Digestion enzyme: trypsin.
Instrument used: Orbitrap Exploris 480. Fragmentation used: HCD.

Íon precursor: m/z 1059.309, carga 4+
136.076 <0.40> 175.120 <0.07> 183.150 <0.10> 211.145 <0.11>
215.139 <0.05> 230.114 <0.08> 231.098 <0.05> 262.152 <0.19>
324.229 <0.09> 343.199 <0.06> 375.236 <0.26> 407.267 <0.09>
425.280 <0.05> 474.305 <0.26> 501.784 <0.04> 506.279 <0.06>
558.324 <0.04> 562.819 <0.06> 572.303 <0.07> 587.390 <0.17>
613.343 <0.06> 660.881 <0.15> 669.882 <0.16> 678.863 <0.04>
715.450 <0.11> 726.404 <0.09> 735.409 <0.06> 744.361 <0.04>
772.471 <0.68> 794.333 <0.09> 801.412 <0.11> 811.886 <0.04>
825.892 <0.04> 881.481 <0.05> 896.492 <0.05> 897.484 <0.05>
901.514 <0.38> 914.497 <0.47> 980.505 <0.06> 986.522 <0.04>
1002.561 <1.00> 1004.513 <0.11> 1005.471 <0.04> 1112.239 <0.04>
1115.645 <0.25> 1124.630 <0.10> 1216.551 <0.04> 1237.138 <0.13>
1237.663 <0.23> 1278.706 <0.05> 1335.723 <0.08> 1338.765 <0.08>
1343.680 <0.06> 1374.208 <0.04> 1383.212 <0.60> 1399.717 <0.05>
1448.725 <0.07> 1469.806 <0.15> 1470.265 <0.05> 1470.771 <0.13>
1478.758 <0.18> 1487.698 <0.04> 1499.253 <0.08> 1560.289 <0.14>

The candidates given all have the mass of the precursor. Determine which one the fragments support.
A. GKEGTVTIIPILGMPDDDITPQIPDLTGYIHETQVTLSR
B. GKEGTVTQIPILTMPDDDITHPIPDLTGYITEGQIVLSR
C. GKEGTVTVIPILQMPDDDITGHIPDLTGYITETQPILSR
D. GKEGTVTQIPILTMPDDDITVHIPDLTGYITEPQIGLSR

(B)
The number of matched b and y ions is 4 for A, 32 for B, 5 for C and 16 for D.

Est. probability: 99%
Annotation: 1002.561 y9, 772.471 y7, 1383.212 y25 2+, 914.497 b9, 136.076 immonium Y, 901.514 y8, 474.305 y4, 375.236 y3, 1115.645 y10, 262.152 y2, 1478.758 b28 2+, 587.390 y5, 669.882 b13 2+, 1469.806 b14, 660.881 b13-H2O 2+, 1560.289 b29 2+, 1237.138 b23 2+, 715.450 y6, 801.412 b8, 211.145 int IP, 1004.513 b19-NH3 2+, 1124.630 b11, 183.150 int IP-CO, 726.404 b14-H2O 2+, 324.229 int IPI, 1335.723 y12, 1338.765 b13, 1499.253 y27 2+, 230.114 int TQ, 572.303 b6, 175.120 y1, 1448.725 y26 2+, 562.819 b11 2+, 735.409 b14 2+, 506.279 b10 2+, 343.199 int TQI, 231.098 int TE, 1399.717 b26 2+, 1278.706 y11, 896.492 b9-H2O, 425.280 int PILT, 215.139 int LT, 881.481 y16 2+, 1374.208 y25-H2O 2+, 558.324 y10 2+, 501.784 y9 2+